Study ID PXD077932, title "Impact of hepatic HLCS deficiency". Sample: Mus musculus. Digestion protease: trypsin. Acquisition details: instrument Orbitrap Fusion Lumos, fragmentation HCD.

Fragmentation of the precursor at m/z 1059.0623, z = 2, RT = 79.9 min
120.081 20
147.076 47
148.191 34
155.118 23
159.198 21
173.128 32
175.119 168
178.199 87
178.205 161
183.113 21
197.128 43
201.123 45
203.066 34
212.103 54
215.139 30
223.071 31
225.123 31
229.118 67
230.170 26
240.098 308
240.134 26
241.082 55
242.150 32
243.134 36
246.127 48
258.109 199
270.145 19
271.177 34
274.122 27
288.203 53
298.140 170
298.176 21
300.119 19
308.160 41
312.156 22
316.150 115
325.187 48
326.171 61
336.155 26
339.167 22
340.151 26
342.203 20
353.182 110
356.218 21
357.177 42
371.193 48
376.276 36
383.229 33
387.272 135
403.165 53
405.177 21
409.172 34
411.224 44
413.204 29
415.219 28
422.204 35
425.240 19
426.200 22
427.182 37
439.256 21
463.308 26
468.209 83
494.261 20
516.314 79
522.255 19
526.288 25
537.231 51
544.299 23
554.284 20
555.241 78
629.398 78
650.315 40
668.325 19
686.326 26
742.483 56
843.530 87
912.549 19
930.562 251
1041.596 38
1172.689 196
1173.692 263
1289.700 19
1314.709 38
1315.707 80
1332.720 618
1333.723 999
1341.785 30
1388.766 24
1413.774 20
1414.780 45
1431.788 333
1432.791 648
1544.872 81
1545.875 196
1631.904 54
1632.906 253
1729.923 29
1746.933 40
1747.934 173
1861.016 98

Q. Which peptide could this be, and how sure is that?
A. {"EQLDSLVC(cam)LESTILEVLR": 0.99}

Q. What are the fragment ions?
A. 173.128: internal SL-28; 175.119: y1; 183.113: internal SL-18; 197.128: internal TI-18; 201.123: internal SL; 203.066: internal DS; 215.139: internal TI; 225.123: internal LE-18; 229.118: internal LD; 240.098: b2-18; 241.082: b2-17; 242.150: internal QL; 243.134: internal LE; 246.127: internal C(cam)L-28; 258.109: b2; 271.177: y2-17; 274.122: internal C(cam)L; 288.203: y2; 298.140: internal LDS-18; 316.150: internal LDS; 342.203: internal LEV; 353.182: b3-18; 356.218: internal ILE; 357.177: internal QLD; 371.193: b3; 387.272: y3; 403.165: internal C(cam)LE; 415.219: internal DSLV; 468.209: b4-18; 516.314: y4; 555.241: b5-18; 629.398: y5; 668.325: b6-18; 742.483: y6; 843.530: y7; 912.549: y8-18; 930.562: y8; 1041.596: y9-18; 1172.689: y10; 1173.692: y10+i; 1314.709: y11-18; 1332.720: y11; 1333.723: y11+i; 1413.774: y12-18; 1431.788: y12; 1544.872: y13; 1631.904: y14; 1746.933: y15

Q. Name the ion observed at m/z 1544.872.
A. At m/z 1544.872 the ion is y13, which denotes the last 13 residues (LVCLESTILEVLR), charge 1+.

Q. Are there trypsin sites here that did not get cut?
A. No site was missed.

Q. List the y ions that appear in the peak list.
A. y1, y2, y3, y4, y5, y6, y7, y8, y10, y11, y12, y13, y14 and y15.